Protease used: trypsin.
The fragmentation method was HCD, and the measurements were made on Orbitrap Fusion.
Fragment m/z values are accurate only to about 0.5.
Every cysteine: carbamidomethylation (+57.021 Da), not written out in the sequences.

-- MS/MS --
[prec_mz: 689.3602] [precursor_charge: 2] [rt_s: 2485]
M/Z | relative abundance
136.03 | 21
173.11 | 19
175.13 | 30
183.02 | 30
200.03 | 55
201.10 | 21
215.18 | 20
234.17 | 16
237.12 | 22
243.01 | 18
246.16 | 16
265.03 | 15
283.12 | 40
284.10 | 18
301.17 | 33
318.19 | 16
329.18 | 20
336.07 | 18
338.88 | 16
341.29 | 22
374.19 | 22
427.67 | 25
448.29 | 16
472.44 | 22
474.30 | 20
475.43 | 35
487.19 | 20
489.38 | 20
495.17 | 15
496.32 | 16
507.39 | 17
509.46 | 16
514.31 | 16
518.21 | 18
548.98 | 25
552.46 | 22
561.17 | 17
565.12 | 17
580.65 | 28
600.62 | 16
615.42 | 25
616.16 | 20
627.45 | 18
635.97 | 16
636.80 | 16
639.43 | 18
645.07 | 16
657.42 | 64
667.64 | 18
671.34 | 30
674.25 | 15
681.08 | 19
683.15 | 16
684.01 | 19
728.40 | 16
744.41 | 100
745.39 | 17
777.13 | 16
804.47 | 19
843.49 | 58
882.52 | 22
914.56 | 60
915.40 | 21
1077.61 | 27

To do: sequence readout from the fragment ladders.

Since the precursor at m/z 689.3602 has charge 2+, its neutral mass is 1376.706 Da.

y ions in order from the C-terminus, measured from water plus a proton (19.018):
y1 175.13: +156.11 = R
y2 246.16: +71.03 = A
y3 374.19: +128.03 = K/Q
y4 487.19: +113.00 = L/I
y5 615.42: +128.23 = K/Q
y6 744.41: +128.99 = E
y7 843.49: +99.08 = V
y8 914.56: +71.07 = A
y9 1077.61: +163.05 = Y
The gap from the last y ion to the whole peptide (MH+) is 300.10, which corresponds to a gap that could be H + Y, or N + W

b ions read from the N-terminal end; the starting point is a proton (1.007):
b2 200.03: +199.02 = a gap that could be A + K/Q
b3 301.17: +101.14 = T

These steps get as far as <gap 199.02>TYAVE(K/Q)L(K/Q)AR, leaving the gaps open. I and L are not distinguished.

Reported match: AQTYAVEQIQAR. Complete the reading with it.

The gap of 199.02 is AQ, calculated 199.096.
Peptide mass: 1376.705 Da (calculated).

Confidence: firm, 99%
Peaks accounted for:
- 136.03: Y immonium
- 175.13: y1
- 183.02: b2-NH3
- 200.03: b2
- 246.16: y2
- 283.12: b3-H2O
- 301.17: b3
- 374.19: y3
- 487.19: y4
- 518.21: b5-NH3
- 615.42: y5
- 744.41: y6
- 843.49: y7
- 914.56: y8
- 915.40: y8+i
- 1077.61: y9